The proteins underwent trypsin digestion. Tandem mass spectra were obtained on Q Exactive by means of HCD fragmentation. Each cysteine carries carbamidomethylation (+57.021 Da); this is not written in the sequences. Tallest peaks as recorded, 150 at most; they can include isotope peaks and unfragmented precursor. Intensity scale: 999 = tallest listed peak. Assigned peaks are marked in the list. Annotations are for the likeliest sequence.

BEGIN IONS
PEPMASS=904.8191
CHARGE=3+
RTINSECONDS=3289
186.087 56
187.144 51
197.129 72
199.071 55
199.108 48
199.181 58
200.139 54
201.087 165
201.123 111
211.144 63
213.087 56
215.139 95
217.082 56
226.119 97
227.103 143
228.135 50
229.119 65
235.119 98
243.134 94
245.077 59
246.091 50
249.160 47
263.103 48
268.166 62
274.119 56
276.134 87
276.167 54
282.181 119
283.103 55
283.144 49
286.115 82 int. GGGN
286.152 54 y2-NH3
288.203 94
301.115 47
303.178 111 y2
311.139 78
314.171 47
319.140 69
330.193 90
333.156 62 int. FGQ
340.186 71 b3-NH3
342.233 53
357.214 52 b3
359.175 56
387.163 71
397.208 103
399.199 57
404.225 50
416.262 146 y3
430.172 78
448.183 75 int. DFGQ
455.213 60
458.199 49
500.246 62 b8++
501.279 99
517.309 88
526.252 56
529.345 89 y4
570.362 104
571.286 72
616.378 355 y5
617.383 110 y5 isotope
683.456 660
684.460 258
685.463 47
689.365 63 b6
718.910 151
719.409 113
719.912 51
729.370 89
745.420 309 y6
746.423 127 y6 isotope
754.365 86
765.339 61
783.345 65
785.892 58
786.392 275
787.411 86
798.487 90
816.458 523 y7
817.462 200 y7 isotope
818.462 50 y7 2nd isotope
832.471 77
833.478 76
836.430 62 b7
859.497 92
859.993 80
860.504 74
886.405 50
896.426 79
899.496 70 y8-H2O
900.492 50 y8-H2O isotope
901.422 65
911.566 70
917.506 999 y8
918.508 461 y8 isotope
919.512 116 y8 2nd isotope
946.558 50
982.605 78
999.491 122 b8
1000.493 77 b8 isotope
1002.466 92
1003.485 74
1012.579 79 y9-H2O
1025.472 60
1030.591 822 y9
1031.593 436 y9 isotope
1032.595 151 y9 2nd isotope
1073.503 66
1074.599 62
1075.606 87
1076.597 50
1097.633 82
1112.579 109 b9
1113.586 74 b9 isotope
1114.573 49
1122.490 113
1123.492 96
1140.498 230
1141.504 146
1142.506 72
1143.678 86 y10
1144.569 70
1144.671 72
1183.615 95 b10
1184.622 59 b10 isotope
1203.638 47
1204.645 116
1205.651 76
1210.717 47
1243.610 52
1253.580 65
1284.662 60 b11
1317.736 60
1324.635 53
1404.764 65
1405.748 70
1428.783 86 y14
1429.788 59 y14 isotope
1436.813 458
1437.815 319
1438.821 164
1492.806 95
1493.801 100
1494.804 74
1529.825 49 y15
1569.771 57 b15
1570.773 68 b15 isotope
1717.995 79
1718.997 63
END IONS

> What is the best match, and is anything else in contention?
IKDFGQFYLATGGGNILTAESLLQR
How sure: high

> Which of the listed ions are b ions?
b3, b6, b7, b8, b9, b10, b11 and b15.

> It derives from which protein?
Protein HflC (hflC, B6EMQ4), residues 97 to 121.

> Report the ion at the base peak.
m/z 917.506 represents y8, namely the last 8 residues (TAESLLQR), charge 1+.